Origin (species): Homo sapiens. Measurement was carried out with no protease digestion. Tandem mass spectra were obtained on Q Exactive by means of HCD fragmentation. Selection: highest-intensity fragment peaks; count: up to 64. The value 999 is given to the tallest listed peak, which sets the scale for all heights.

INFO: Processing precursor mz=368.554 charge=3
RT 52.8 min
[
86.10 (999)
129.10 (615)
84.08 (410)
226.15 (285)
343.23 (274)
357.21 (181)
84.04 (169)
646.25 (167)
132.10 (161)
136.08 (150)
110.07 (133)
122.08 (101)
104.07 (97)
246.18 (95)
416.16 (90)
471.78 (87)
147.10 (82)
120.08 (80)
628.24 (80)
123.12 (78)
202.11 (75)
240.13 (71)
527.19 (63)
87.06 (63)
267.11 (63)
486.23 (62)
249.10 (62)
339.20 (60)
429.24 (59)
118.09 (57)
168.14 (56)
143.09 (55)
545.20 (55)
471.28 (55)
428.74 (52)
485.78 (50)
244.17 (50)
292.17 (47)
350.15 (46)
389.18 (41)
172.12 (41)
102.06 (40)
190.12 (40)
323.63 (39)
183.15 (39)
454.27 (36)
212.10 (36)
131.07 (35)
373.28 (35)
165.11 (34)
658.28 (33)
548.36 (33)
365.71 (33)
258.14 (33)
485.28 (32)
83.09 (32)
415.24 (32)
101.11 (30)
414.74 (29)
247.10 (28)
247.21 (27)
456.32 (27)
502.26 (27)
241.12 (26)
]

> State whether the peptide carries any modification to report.
No modification to report.

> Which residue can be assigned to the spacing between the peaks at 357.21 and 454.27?
The difference is 97.06, which corresponds to proline (P), residue mass 97.05.

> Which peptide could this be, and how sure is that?
#1 KEVPNYKLI (98%)

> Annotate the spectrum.
86.10 immonium L/I, 84.08 immonium K-NH3, 357.21 b3, 84.04 immonium E-H2O, 132.10 y1, 136.08 immonium Y, 240.13 b2-H2O, 87.06 immonium N, 339.20 b3-H2O, 102.06 immonium E, 454.27 b4, 373.28 y3, 365.71 y6-NH3^2, 258.14 b2, 101.11 a1, 241.12 b2-NH3

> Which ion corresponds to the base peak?
m/z 86.10 is due to immonium L/I, that is, the immonium ion of leucine or isoleucine.